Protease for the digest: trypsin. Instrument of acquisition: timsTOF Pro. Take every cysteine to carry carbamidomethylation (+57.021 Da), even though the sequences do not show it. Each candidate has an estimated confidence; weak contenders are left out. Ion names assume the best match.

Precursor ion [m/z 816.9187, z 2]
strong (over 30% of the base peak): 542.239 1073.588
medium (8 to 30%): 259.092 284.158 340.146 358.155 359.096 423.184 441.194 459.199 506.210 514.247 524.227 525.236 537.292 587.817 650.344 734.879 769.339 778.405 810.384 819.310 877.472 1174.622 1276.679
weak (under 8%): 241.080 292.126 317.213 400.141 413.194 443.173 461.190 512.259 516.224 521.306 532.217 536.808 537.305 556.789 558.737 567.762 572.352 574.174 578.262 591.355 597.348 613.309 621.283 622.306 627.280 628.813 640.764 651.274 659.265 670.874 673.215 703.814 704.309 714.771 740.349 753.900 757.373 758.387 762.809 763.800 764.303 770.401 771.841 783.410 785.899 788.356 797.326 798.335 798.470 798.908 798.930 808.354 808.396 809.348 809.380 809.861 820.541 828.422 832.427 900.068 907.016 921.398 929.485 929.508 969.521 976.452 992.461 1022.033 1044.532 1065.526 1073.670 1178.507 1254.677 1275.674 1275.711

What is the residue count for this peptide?
Its length is 15 residues.

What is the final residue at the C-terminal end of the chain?
Residue: lysine (K).

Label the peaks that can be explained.
m/z 317.213: y3
m/z 521.306: y5
m/z 650.344: y6
m/z 778.405: y7
m/z 877.472: y8
m/z 1073.588: y10
m/z 537.305: y10++
m/z 1174.622: y11
m/z 587.817: y11++
m/z 1275.711: y12
m/z 259.092: b2
m/z 358.155: b3
m/z 459.199: b4
m/z 241.080: b2-H2O
m/z 340.146: b3-H2O
m/z 441.194: b4-H2O
m/z 542.239: b5-H2O
m/z 808.396: precursor-NH3++

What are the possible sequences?
EEVTTPVVQEGFAVK (0.99)

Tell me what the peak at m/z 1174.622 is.
The ion observed at m/z 1174.622 is y11. It represents the last 11 residues (TPVVQEGFAVK), charge 1+.